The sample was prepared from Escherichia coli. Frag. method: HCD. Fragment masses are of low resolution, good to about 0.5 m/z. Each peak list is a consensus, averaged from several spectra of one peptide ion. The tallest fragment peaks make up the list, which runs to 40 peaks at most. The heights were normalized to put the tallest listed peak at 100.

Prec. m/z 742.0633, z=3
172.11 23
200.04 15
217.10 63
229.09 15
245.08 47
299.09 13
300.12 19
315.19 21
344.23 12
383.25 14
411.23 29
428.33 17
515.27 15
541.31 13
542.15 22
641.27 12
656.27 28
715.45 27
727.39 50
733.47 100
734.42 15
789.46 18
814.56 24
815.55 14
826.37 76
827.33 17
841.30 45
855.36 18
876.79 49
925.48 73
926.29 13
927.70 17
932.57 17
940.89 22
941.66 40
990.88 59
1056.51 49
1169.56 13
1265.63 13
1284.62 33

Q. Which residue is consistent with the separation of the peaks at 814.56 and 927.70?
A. The spacing of 113.14 matches leucine or isoleucine (L/I), whose residue mass is 113.08.

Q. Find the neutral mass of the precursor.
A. A neutral mass of 2223.168 Da follows from (m/z − 1.00728) × 3.

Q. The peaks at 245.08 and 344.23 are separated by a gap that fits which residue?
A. The separation is 99.15, consistent with valine (V) at residue mass 99.07.

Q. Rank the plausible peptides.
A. MLVEASQAENSHIVSILLNR
Match confidence: almost certain

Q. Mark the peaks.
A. a2 at 217.10; b2 at 245.08; b3 at 344.23; y4 at 515.27; y6 at 715.45; y13^2 at 733.47; y7 at 814.56; y7 13C at 815.55; y15^2 at 841.30; b16^2 at 855.36; y16^2 at 876.79; y8 at 927.70; y17^2 at 940.89; y18^2 at 990.88; y11 at 1265.63

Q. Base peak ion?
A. For m/z 733.47, the assignment is y13^2: the last 13 residues (AENSHIVSILLNR), charge 2+.